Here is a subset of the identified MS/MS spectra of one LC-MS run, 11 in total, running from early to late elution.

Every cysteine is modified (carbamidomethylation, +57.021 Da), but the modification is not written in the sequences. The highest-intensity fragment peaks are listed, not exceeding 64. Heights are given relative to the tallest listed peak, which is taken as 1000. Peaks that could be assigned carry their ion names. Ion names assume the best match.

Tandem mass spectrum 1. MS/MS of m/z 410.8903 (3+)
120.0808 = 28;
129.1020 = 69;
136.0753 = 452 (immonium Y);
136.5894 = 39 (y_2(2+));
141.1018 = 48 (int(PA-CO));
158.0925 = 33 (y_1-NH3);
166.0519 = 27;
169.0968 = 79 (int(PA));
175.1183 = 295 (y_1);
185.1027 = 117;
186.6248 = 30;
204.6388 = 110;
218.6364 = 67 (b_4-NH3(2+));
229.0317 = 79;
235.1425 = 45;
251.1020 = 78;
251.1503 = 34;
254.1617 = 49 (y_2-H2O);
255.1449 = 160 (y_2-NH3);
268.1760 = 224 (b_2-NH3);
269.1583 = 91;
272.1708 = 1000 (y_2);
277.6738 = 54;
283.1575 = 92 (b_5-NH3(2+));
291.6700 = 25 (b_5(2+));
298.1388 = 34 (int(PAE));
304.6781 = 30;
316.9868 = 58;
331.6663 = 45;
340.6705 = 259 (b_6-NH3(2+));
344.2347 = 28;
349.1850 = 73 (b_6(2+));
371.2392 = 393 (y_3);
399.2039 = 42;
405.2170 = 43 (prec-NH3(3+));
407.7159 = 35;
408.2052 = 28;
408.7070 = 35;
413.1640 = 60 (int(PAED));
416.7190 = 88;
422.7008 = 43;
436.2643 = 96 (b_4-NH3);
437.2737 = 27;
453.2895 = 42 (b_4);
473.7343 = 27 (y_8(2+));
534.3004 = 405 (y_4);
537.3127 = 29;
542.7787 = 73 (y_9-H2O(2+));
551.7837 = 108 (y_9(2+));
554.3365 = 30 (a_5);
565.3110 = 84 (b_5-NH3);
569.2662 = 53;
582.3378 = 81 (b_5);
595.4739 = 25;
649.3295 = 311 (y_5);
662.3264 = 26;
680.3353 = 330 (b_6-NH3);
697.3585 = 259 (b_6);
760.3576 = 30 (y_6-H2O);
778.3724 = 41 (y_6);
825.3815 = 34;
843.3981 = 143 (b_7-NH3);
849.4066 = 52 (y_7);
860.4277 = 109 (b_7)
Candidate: KRPAEDYVPR
Conf.: firm, 99%
Monoisotopic mass: 1229.6517 Da
Precursor neutral mass: 1229.649 Da
Stretches of unproven order: none

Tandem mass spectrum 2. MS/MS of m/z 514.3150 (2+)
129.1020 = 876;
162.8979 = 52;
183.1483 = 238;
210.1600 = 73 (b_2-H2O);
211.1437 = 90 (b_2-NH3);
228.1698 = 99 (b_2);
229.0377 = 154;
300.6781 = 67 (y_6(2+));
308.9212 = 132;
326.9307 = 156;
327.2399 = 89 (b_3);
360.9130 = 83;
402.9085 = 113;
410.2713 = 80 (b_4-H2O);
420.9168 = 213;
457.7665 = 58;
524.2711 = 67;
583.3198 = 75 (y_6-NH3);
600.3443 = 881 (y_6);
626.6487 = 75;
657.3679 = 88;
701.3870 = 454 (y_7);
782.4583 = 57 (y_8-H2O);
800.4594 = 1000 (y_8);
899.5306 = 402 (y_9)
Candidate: KVVTPGASRL
Conf.: good, 90%
Monoisotopic mass: 1026.6186 Da
Precursor neutral mass: 1026.615 Da
Stretches of unproven order: P5-L10

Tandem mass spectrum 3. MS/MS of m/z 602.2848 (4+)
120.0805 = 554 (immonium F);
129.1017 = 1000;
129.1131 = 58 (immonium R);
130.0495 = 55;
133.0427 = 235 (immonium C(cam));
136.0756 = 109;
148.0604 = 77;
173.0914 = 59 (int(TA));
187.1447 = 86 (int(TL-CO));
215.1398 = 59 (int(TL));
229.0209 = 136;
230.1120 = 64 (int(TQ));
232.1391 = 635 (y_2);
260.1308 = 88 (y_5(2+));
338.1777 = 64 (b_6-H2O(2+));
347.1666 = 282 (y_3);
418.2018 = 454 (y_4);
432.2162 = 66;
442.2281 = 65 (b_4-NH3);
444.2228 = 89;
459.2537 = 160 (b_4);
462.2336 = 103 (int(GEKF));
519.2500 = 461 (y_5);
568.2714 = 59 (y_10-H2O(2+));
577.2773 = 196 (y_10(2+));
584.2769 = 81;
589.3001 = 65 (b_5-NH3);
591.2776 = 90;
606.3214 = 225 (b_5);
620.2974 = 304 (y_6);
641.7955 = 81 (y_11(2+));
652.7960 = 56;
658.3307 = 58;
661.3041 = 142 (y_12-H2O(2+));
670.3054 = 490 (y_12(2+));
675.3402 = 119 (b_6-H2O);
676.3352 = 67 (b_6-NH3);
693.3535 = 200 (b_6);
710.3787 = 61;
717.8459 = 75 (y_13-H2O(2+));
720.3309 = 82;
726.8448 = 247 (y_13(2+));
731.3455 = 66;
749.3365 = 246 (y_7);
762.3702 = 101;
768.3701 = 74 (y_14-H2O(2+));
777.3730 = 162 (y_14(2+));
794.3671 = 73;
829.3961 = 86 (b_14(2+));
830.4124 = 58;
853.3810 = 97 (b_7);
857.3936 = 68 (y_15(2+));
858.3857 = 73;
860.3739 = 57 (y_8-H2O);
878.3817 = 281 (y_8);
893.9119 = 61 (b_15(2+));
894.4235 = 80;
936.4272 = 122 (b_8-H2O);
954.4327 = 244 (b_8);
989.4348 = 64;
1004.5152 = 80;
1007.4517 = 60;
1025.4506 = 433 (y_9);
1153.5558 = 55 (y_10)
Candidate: KTTQFSCTLGEKFEETTADGR
Conf.: firm, 99%
Monoisotopic mass: 2405.1169 Da
Precursor neutral mass: 2405.110 Da
Stretches of unproven order: K1-Q4, G20-R21

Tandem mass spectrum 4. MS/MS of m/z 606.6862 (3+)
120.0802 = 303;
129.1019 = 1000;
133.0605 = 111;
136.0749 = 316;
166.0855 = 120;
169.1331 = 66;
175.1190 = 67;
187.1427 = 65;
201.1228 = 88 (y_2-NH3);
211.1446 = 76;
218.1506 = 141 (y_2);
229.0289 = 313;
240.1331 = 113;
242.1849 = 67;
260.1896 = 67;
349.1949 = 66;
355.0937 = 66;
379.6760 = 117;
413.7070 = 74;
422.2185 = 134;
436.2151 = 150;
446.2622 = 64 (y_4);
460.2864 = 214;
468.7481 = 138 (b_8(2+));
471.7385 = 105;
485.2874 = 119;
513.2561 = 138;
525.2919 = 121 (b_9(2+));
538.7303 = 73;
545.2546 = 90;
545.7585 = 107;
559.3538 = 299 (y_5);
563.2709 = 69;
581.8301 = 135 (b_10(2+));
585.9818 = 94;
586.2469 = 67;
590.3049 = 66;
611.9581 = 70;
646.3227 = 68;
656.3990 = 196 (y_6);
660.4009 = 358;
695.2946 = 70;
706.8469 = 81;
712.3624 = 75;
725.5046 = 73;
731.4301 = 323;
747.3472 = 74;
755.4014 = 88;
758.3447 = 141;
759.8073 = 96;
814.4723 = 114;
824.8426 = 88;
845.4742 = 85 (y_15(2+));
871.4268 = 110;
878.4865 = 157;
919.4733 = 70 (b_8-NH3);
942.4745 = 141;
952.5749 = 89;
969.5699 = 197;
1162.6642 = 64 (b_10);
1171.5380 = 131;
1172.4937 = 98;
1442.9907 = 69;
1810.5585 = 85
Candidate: KTLAEHQQLIPLVEKA
Conf.: good, 90%
Monoisotopic mass: 1817.0411 Da
Precursor neutral mass: 1817.037 Da
Stretches of unproven order: T2-Q8, V13-E14, K15-A16

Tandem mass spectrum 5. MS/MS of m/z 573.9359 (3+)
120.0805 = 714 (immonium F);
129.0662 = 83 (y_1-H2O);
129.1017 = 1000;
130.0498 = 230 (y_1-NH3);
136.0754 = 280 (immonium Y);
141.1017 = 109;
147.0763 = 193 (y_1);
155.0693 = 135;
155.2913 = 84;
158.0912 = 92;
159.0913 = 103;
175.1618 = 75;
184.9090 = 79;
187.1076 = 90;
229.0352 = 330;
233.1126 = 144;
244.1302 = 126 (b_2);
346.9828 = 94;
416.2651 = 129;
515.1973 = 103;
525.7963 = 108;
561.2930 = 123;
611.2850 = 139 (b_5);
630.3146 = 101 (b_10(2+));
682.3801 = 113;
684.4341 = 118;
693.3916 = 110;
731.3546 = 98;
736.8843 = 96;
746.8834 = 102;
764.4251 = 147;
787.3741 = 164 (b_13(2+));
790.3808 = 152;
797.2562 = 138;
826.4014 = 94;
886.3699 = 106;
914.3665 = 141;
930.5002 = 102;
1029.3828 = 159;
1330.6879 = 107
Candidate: KDYFGLTYRDAENQ
Conf.: good, 90%
Monoisotopic mass: 1718.7900 Da
Precursor neutral mass: 1718.786 Da
Stretches of unproven order: K1-D2, Y3-G5, L6-D10, A11-N13

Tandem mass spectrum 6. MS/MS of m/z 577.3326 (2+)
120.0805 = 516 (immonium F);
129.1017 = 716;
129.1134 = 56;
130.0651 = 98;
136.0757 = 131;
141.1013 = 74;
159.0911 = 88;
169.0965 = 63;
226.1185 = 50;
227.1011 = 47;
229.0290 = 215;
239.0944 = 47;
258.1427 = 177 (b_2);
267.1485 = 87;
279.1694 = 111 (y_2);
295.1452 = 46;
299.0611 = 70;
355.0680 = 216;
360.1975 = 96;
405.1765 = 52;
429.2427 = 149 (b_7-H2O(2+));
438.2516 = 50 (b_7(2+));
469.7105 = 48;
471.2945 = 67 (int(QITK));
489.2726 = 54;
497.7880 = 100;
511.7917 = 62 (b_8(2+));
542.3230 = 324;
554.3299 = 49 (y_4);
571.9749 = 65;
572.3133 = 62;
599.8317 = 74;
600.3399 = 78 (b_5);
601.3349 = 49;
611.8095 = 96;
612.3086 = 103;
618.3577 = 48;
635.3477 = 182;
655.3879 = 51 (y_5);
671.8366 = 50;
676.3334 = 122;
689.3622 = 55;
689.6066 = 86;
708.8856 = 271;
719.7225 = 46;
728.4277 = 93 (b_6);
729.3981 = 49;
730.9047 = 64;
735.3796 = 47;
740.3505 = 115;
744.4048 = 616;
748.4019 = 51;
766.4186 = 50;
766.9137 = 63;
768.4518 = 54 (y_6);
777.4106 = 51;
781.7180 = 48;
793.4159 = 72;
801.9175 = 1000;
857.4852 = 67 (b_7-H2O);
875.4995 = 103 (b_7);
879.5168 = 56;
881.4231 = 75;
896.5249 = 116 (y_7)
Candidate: KEQITKFFL
Conf.: firm, 99%
Monoisotopic mass: 1152.6543 Da
Precursor neutral mass: 1152.651 Da
Stretches of unproven order: K1-E2

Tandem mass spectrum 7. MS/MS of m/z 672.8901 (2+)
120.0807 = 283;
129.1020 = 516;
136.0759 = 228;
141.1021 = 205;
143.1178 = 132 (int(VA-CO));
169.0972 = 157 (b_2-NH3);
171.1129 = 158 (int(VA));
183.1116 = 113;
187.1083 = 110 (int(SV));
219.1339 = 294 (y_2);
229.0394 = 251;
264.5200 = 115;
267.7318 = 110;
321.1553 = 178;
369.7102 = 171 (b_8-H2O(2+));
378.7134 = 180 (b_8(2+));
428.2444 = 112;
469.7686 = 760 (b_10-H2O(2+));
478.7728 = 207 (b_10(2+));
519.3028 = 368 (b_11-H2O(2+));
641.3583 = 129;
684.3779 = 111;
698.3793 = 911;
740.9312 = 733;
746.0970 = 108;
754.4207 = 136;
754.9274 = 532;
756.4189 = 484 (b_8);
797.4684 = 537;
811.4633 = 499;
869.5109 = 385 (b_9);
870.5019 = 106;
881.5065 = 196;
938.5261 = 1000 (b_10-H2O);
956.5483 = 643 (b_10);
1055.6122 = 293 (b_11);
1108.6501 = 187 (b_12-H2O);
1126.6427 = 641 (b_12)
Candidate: KGAPTTSLISVAVT
Conf.: good, 90%
Monoisotopic mass: 1343.7660 Da
Precursor neutral mass: 1343.766 Da
Stretches of unproven order: K1-L8, V13-T14

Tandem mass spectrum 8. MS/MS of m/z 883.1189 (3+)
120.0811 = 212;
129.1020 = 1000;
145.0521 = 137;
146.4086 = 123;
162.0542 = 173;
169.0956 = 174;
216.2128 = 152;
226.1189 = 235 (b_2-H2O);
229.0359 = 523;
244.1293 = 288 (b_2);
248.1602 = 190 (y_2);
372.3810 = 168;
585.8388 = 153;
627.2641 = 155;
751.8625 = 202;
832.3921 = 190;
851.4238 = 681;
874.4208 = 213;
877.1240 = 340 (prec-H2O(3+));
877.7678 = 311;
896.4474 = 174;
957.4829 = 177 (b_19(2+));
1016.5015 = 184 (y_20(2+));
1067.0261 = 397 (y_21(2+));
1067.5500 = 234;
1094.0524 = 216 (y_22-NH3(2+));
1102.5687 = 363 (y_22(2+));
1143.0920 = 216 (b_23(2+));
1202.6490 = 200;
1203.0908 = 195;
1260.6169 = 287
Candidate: KDTVATQLSEAVDATRGAVQSGVDKT
Conf.: good, 90%
Monoisotopic mass: 2646.3461 Da
Precursor neutral mass: 2646.335 Da
Stretches of unproven order: K1-D2, T3-V4, Q7-V19, Q20-V23, K25-T26

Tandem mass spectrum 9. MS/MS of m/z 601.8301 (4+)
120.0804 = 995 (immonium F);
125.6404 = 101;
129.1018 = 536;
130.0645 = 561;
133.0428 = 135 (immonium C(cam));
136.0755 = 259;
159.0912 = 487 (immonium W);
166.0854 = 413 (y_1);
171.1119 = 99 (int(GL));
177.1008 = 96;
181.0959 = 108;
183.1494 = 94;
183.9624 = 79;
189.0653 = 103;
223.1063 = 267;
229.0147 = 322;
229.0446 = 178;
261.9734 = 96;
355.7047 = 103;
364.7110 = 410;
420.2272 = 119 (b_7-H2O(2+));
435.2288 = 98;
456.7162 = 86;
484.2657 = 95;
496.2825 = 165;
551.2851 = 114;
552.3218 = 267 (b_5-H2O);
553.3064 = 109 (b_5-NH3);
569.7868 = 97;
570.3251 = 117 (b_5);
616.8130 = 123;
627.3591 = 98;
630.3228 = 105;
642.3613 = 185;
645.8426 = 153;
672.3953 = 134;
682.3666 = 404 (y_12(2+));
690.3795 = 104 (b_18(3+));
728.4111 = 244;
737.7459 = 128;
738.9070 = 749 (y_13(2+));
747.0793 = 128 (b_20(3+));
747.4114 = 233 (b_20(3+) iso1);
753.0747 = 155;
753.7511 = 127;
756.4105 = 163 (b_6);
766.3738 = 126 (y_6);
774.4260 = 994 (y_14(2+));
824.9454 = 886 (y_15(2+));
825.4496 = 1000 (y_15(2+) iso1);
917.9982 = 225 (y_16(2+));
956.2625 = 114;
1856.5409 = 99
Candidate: KRSPTWTALSRIAGLCNRAVF
Conf.: good, 90%
Monoisotopic mass: 2403.2958 Da
Precursor neutral mass: 2403.291 Da
Stretches of unproven order: K1-T5, S10-L15, C16-R18, A19-V20

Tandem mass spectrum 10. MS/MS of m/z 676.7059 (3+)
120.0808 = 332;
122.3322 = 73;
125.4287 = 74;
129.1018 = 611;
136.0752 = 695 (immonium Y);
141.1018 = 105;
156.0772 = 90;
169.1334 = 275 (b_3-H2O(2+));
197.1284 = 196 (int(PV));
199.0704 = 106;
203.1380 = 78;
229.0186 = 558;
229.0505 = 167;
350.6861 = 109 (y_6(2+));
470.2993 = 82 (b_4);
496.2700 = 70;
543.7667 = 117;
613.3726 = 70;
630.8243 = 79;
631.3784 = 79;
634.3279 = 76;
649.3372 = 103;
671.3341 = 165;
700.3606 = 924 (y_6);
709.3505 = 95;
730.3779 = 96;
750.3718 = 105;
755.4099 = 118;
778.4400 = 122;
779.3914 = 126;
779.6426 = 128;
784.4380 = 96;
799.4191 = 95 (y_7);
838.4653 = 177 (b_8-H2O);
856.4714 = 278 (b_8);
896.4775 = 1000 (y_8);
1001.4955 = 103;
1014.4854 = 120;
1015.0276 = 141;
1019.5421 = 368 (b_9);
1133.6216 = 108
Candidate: KLLDAVDTYIPVPARDLE
Conf.: good, 90%
Monoisotopic mass: 2027.0939 Da
Precursor neutral mass: 2027.096 Da
Stretches of unproven order: K1-D4, A5-T8, P13-E18

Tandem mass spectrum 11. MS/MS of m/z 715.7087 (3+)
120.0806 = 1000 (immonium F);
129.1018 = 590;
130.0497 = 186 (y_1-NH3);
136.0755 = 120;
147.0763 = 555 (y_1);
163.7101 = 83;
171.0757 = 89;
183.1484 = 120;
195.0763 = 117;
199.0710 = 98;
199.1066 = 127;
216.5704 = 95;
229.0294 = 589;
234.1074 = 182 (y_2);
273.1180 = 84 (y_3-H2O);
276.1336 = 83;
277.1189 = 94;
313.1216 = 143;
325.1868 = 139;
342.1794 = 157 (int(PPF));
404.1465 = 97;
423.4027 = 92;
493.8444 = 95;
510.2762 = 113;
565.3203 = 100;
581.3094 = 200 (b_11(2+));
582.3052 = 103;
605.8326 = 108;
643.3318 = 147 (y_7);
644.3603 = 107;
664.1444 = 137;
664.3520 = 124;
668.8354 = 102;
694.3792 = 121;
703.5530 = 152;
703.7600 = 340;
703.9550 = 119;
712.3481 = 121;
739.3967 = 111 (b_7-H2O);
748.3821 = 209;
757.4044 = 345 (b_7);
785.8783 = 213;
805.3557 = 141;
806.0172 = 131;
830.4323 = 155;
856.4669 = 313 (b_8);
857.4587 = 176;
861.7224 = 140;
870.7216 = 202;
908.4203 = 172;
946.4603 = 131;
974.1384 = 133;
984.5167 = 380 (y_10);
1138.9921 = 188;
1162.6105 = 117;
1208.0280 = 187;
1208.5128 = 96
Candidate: KINCVAAVFSAPPFPAAIGSQ
Conf.: good, 90%
Monoisotopic mass: 2144.1088 Da
Precursor neutral mass: 2144.104 Da
Stretches of unproven order: K1-A7, F9-A11, P12-F14, P15-G19

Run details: Species: Homo sapiens. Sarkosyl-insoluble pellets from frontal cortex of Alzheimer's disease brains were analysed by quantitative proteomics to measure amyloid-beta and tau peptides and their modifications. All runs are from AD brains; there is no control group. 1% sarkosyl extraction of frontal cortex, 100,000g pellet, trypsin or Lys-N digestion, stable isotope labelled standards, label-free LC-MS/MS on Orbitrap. Sample conditions: material: frontal cortex; clinical group: Alzheimer's disease. The digesting enzyme was Lys-N. Setup: Orbitrap Eclipse, HCD.